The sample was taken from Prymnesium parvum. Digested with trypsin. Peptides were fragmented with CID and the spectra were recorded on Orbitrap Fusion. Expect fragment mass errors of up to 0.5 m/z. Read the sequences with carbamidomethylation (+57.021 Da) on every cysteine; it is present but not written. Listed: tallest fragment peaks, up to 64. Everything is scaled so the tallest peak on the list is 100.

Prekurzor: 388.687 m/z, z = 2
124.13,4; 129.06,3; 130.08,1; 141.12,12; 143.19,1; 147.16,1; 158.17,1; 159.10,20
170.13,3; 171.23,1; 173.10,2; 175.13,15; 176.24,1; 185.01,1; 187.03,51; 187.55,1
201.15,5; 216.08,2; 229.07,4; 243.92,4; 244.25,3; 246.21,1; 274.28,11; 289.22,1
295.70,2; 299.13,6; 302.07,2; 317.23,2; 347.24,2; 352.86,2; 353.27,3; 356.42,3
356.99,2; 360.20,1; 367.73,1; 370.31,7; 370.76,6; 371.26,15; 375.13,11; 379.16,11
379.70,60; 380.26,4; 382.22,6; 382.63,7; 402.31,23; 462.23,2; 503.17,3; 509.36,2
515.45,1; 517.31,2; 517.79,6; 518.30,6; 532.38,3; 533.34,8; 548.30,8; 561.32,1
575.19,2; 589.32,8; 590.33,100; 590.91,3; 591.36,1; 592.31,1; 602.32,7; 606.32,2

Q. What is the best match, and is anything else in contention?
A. GEGMQVR, probability 99%

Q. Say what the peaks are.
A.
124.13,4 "unassigned"; 129.06,3 "unassigned"; 130.08,1 "unassigned"; 141.12,12 "unassigned"; 143.19,1 "unassigned"; 147.16,1 "unassigned"; 158.17,1 "unassigned"; 159.10,20 "a2"
170.13,3 "unassigned"; 171.23,1 "unassigned"; 173.10,2 "unassigned"; 175.13,15 "y1"; 176.24,1 "unassigned"; 185.01,1 "unassigned"; 187.03,51 "b2"; 187.55,1 "unassigned"
201.15,5 "unassigned"; 216.08,2 "a3"; 229.07,4 "unassigned"; 243.92,4 "unassigned"; 244.25,3 "b3"; 246.21,1 "unassigned"; 274.28,11 "y2"; 289.22,1 "unassigned"
295.70,2 "y5^2"; 299.13,6 "unassigned"; 302.07,2 "unassigned"; 317.23,2 "unassigned"; 347.24,2 "unassigned"; 352.86,2 "unassigned"; 353.27,3 "unassigned"; 356.42,3 "unassigned"
356.99,2 "unassigned"; 360.20,1 "unassigned"; 367.73,1 "unassigned"; 370.31,7 "unassigned"; 370.76,6 "unassigned"; 371.26,15 "unassigned"; 375.13,11 "b4"; 379.16,11 "unassigned"
379.70,60 "prec-18^2"; 380.26,4 "unassigned"; 382.22,6 "unassigned"; 382.63,7 "unassigned"; 402.31,23 "y3"; 462.23,2 "unassigned"; 503.17,3 "b5"; 509.36,2 "unassigned"
515.45,1 "unassigned"; 517.31,2 "unassigned"; 517.79,6 "unassigned"; 518.30,6 "unassigned"; 532.38,3 "unassigned"; 533.34,8 "y4"; 548.30,8 "unassigned"; 561.32,1 "unassigned"
575.19,2 "unassigned"; 589.32,8 "unassigned"; 590.33,100 "y5"; 590.91,3 "unassigned"; 591.36,1 "unassigned"; 592.31,1 "unassigned"; 602.32,7 "b6"; 606.32,2 "unassigned"

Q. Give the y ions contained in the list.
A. y1, y2, y3, y4 and y5.